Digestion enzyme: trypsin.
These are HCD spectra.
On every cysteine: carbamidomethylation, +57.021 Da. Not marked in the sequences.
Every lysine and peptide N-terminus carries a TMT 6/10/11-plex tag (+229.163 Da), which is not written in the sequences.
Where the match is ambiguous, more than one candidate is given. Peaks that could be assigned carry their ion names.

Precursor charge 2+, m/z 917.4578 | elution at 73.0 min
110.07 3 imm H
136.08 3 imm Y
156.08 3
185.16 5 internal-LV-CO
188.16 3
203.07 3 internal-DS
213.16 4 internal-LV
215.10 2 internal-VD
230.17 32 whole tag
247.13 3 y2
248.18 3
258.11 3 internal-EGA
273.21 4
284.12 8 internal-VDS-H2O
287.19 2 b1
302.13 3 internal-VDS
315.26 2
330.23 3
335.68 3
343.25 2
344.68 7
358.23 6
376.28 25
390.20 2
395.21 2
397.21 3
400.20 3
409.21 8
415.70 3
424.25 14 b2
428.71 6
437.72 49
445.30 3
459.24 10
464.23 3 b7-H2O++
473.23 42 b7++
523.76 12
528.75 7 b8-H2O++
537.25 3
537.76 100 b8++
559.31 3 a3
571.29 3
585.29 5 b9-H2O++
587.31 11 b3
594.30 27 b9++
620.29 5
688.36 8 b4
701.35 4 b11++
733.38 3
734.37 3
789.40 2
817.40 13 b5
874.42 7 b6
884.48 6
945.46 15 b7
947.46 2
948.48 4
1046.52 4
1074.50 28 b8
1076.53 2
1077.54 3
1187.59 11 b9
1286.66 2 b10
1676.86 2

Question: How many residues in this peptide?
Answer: Peptide length = 15 residues.

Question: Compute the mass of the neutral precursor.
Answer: Applying (m/z − 1.00728) × 2 yields 1832.901 Da.

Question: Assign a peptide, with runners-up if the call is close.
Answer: GHYTEGAELVDSVLD, 99%

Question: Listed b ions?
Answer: b1, b2, b3, b4, b5, b6, b7, b8, b9, b10 and b11.

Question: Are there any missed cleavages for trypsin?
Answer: No site was missed.